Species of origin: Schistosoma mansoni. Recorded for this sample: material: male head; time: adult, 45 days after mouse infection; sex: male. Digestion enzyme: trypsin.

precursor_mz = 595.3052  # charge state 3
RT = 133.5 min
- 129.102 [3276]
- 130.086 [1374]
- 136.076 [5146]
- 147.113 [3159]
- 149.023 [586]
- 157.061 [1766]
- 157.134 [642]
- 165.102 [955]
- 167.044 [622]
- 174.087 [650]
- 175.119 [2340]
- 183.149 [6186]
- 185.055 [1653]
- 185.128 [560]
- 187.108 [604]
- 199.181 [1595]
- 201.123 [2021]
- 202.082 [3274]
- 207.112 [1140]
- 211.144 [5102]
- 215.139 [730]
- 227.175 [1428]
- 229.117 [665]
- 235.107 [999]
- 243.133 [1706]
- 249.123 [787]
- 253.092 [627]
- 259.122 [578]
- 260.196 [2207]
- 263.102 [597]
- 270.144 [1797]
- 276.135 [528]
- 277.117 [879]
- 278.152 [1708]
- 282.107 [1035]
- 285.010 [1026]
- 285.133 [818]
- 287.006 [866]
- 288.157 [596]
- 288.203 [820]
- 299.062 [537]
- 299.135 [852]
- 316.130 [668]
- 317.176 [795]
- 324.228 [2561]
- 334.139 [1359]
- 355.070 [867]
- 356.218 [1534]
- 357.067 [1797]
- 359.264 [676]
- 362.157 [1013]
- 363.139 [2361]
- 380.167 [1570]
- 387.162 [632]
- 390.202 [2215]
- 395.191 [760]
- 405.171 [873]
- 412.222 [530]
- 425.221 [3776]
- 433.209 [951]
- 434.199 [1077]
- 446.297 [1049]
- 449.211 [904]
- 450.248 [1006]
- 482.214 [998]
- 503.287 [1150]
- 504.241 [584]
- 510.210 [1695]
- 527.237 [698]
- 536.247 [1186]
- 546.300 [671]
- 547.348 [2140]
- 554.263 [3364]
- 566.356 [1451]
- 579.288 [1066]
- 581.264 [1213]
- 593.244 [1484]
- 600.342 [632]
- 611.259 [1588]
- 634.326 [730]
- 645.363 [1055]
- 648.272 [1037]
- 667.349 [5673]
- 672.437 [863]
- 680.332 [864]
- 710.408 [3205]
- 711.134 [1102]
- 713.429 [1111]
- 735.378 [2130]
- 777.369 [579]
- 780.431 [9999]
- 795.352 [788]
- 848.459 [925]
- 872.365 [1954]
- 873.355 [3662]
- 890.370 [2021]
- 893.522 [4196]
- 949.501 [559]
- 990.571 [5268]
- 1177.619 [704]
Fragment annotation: Y immonium 136.076, b7-17 873.355, y1-18 129.102, y6 710.408, y1 147.113, b3-17 363.139, y2 260.196, y5 547.348, b7 890.370, b7-18 872.365, int. TSV-18 270.144, b4-17 510.210, b5-17 611.259, b3 380.167, y1-17 130.086, y4 446.297, b3-18 362.157, y4-17^2 215.139, b4 527.237, y3 359.264, int. TSV 288.157
Suggested sequence: QNHFTFDIAYTSVLK 0.99
Mods: none
Monoisotopic mass: 1782.8941 Da
Precursor mass error: -0.2 ppm
Explained intensity: 26%
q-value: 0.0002
From protein: 2,3-bisphosphoglycerate-dependent phosphoglycerate mutase (Smp_096760, G4VJD5)
Location: 47-61
Observed mass: 1782.894 Da
Stretches of unproven order: Q1-H3, T5-D7, I8-A9